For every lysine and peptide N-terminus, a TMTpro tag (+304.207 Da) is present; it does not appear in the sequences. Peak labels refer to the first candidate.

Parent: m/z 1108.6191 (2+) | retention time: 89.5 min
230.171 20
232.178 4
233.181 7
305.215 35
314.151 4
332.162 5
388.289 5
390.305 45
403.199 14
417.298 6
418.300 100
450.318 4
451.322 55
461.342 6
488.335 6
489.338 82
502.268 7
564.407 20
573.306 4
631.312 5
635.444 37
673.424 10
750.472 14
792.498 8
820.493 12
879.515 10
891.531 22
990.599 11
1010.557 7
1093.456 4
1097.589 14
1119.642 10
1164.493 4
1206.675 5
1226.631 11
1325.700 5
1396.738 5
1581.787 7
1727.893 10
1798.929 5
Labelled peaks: 305.22: tag ion | 314.15: internal PSF-H2O | 332.16: internal PSF | 390.31: a1 | 403.20: internal APSF | 418.30: b1 | 451.32: y1 | 461.34: a2 | 489.34: b2 | 502.27: internal PSFAV | 564.41: y2 | 631.31: internal PSFAVE | 635.44: y3 | 673.42: b4 | 750.47: y4 | 792.50: a5 | 820.49: b5 | 879.52: y5 | 891.53: b6 | 990.60: b7 | 1010.56: y6 | 1097.59: y7 | 1119.64: b8 | 1206.68: b9 | 1226.63: y8 | 1325.70: y9 | 1396.74: y10 | 1581.79: b12 | 1727.89: y13 | 1798.93: y14
Candidates:
1) IAPSFAVESMEDALK (99%)
Residues whose order the peaks leave open: P3-S4

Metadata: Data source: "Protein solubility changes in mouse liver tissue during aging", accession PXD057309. The sample was obtained from Mus musculus. Digested with trypsin. MS instrument: Orbitrap Exploris 480 | fragmentation: HCD.